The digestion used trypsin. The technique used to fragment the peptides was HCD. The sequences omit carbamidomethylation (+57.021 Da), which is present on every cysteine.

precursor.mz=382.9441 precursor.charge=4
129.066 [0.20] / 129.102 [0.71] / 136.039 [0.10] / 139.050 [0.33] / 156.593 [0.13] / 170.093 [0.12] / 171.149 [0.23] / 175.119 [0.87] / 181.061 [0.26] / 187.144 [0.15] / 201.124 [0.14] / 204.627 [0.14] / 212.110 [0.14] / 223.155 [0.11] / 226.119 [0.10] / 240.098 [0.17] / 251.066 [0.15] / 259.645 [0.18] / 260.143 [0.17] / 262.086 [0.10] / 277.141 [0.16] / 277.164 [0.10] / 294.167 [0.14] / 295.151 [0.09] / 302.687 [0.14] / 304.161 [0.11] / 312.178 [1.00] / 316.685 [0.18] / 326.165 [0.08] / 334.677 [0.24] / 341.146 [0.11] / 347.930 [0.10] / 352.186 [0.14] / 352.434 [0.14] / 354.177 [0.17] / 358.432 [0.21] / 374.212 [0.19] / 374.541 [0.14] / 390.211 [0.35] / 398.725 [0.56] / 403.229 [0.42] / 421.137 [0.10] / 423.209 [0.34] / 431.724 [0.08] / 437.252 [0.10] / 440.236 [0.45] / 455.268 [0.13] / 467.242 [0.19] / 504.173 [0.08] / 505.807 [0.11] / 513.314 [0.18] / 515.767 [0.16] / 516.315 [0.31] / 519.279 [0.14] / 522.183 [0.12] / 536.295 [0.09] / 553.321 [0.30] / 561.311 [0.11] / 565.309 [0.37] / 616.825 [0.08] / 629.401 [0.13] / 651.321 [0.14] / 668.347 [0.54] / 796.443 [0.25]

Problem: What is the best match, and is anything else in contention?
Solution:
1. NM(+15.99)EQTIKDLQHR | 99%

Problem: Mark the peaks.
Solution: 175.12 y1, 312.18 y2, 156.59 y2²⁺, 440.24 y3, 553.32 y4, 277.16 y4²⁺, 668.35 y5, 334.68 y5²⁺, 796.44 y6, 398.73 y6²⁺, 455.27 y7²⁺, 262.09 b2, 294.17 y2-H2O, 295.15 y2-NH3, 423.21 y3-NH3, 212.11 y3-NH3²⁺, 536.30 y4-NH3, 651.32 y5-NH3, 326.17 y5-NH3²⁺, 390.21 y6-NH3²⁺, 561.31 y9-NH3²⁺

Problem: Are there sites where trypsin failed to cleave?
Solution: n = 1; after K7.

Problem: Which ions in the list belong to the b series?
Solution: b2.

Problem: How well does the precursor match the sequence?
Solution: Theoretical m/z = 382.9439, thus error = +0.6 ppm.

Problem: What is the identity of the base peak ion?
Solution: It is y2 at m/z 312.178: the last 2 residues (HR), charge 1+.